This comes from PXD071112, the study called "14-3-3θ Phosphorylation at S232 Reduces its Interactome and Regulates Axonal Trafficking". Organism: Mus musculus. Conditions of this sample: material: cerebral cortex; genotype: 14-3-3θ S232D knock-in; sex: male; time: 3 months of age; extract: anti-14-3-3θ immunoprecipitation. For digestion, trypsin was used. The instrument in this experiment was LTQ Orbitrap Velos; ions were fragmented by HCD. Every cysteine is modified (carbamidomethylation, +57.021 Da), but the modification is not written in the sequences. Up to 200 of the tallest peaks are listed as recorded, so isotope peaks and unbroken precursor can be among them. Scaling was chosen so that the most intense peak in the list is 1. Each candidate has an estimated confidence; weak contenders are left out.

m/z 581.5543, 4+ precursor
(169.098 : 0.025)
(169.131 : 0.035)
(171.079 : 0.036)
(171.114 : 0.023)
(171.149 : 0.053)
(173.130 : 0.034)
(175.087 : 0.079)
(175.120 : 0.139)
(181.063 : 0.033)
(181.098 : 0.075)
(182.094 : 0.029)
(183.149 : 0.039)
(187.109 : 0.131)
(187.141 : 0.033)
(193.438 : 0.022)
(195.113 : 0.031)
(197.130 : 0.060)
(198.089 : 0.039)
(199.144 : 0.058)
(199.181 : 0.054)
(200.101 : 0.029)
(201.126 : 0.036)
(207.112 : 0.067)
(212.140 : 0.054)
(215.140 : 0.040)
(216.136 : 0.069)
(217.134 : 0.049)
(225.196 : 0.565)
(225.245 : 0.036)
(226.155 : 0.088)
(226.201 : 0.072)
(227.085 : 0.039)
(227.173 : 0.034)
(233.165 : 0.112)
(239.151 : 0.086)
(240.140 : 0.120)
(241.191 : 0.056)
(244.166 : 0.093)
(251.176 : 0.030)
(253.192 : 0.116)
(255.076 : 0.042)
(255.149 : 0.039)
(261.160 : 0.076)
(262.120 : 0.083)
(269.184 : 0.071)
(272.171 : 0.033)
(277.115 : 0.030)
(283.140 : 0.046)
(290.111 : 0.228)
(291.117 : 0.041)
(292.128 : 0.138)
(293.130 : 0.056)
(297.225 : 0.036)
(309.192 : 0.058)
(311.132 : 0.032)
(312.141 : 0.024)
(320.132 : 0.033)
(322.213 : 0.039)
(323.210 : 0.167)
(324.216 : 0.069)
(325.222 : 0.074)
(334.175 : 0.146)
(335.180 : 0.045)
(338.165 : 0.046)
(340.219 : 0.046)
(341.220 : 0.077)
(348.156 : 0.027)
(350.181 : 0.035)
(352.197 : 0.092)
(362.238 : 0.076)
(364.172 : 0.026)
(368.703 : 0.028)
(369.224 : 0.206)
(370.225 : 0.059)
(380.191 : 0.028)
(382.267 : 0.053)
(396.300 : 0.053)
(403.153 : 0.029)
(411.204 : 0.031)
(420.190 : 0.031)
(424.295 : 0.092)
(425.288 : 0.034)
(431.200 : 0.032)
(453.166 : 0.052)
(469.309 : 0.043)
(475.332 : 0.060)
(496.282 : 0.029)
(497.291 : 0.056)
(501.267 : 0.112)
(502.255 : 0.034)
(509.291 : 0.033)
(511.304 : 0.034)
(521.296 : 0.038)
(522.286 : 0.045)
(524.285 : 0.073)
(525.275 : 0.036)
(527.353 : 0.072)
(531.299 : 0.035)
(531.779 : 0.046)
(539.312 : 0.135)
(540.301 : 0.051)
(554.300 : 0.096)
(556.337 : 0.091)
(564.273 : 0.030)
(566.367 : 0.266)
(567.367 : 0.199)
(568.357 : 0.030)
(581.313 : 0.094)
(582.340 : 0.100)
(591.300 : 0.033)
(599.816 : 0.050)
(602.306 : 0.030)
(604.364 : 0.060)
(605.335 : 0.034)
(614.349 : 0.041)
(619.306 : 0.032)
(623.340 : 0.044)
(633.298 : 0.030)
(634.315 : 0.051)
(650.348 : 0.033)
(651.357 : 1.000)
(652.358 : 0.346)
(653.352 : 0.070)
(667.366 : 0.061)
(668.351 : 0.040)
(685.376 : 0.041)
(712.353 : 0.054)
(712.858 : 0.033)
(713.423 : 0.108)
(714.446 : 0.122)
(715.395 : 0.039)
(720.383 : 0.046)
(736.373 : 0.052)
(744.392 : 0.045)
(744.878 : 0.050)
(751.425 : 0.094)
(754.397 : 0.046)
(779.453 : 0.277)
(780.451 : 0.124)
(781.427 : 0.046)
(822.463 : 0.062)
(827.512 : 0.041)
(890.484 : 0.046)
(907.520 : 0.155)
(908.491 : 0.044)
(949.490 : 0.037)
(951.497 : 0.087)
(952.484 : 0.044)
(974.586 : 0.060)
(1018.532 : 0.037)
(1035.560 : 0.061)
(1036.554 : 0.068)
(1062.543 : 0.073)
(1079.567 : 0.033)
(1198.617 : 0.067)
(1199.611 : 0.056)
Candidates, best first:
  [Delta:H(2)C(2)]-KGIVDQSQQAYQEAFEISKK | less likely, 30%
Peak assignments:
| m/z | ion |
|---|---|
| 539.312 | b5 |
| 751.425 | y6 |
| 424.295 | b4 |
| 951.497 | y8 |
| 261.160 | b5-H2O 2+ |
| 362.238 | y3 |
| 325.222 | b3 |
| 1062.543 | y9-NH3 |
| 822.463 | y7 |
| 667.366 | b6 |
| 604.364 | y5 |
| 475.332 | y4 |
| 712.353 | y12-H2O 2+ |
| 212.140 | b2 |
| 531.779 | y9-NH3 2+ |
| 754.397 | b7 |
| 522.286 | b5-NH3 |
| 521.296 | b5-H2O |
| 297.225 | a3 |
| 1079.567 | y9 |
| 650.348 | b6-NH3 |
| 712.858 | y12-H2O 2+ isotope |
| 195.113 | b2-NH3 |
| 368.703 | b7-H2O 2+ |